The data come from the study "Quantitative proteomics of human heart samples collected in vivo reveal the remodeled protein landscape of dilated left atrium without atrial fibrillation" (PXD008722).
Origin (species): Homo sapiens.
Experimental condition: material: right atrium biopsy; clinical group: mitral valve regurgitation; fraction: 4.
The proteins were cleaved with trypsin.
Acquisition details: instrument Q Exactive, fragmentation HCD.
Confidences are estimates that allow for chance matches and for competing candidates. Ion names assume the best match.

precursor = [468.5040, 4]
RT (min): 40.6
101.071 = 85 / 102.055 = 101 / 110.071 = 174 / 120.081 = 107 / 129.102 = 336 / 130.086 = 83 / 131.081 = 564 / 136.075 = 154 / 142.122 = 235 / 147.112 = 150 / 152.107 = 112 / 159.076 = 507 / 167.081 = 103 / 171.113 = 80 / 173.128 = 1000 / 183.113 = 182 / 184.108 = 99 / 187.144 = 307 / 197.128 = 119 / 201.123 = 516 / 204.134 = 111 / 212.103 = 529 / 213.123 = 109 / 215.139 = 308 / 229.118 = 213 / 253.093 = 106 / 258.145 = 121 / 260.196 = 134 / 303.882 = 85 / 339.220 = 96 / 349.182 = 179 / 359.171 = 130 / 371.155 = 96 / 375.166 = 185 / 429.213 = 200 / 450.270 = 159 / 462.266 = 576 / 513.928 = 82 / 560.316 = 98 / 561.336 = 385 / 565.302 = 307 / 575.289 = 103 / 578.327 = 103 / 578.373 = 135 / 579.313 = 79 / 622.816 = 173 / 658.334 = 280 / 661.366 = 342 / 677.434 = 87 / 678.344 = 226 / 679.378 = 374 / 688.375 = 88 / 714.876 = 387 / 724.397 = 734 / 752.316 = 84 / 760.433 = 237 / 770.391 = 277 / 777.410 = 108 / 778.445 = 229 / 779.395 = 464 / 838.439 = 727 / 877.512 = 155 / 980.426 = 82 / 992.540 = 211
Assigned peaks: y1 +K (147.11), y2 +L (260.20), y3 +W[Trp->Kynurenin] (450.27), y5 +VK (677.43), y5²⁺ (339.22), y7 +AE (877.51), y8 +D (992.54), y9²⁺ +H (565.30), y10²⁺ +D (622.82), y11²⁺ +A (658.33), y12²⁺ +L (714.88), y13²⁺ +E (779.40), b2 +LT (215.14), y1-H2O (129.10), y1-NH3 (130.09), y4-NH3 (561.34), y13-H2O²⁺ (770.39), b2-H2O (197.13), a2 (187.14), E immonium (102.06), H immonium (110.07)
What it could be:
  LTVELADHDAEVKW[Trp->Kynurenin]LK - highly likely, 90%
Elemental formula: C84H135N21O27; Theoretical neutral mass: 1869.9836 Da; Mass error: +1.7 ppm; Explained intensity: 31%; Cleavages seen: 12 of 15; Source protein: Myosin-binding protein C, cardiac-type (MYBPC3, Q14896); Position in protein: 383-398; Taxon: Homo sapiens; Order not fixed by the main ion series: L1-T2, A10-E11, V12-K13